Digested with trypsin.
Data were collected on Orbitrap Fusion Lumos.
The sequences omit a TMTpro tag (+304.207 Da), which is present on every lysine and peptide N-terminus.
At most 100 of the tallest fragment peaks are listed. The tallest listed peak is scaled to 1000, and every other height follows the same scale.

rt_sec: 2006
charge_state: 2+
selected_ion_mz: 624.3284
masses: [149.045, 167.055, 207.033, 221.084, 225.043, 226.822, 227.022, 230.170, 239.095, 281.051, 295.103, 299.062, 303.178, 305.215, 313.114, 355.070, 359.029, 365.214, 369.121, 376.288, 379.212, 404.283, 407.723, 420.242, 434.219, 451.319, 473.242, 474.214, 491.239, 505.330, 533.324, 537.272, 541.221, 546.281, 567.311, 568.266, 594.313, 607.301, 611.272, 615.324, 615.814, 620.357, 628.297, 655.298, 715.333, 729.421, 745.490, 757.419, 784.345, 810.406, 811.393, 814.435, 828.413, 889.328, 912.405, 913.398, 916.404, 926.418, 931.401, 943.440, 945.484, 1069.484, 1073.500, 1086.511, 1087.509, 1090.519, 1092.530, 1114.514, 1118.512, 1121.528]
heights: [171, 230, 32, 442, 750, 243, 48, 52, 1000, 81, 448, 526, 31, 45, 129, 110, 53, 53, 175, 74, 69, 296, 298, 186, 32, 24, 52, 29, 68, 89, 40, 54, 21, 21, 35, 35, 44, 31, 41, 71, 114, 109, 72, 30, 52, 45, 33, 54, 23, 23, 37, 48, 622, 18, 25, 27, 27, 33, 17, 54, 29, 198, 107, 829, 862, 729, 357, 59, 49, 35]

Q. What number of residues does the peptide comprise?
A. Residues: 8.

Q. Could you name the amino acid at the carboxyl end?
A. It is arginine (R).

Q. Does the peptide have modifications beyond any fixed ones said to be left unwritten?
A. No.

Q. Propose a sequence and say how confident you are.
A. DLSHGMQR
Est. probability: 99%

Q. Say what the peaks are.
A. y2+ = 303.178; cleaved tag = 305.215; b4++ = 379.212; b5++ = 407.723; b1+ = 420.242; y3+ = 434.219; b6++ = 473.242; y4-NH3+ = 474.214; y4+ = 491.239; a2+ = 505.330; b2+ = 533.324; b7++ = 537.272; y5-NH3+ = 611.272; parent-H2O++ = 615.324; parent-NH3++ = 615.814; b3+ = 620.357; y5+ = 628.297; y6+ = 715.333; a4+ = 729.421; b4+ = 757.419; y7-H2O+ = 810.406; y7-NH3+ = 811.393; b5+ = 814.435; y7+ = 828.413; b6+ = 945.484

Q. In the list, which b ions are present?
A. b1, b2, b3, b4, b5, b6 and b7.

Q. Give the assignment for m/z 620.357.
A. m/z 620.357 is assigned as b3+, that is, the first 3 residues (DLS), charge 1+.

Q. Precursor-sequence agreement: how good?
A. m/z calculated: 624.3279. Resulting error: +0.8 ppm.